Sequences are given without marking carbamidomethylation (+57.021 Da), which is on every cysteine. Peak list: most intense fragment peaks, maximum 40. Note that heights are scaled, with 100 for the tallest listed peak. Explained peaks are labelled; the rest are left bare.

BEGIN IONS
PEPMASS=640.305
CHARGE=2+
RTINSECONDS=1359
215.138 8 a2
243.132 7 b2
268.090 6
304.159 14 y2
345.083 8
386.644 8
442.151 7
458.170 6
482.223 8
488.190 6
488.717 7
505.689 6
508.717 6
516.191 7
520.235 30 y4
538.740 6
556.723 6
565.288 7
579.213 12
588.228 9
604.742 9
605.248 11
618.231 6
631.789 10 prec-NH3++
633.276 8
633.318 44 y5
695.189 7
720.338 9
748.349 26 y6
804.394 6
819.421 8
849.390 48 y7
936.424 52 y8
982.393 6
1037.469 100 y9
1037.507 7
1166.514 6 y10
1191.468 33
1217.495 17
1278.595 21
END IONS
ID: IETSTDISEER
Probability: 99%
Close rivals: none
PTMs: none
Molecular formula: C51H86N14O24
Matched intensity: 57%
Cleavages seen: 8 of 10

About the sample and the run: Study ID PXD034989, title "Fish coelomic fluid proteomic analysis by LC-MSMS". Digestion protease: trypsin. The experiment used timsTOF Pro as its mass spectrometer.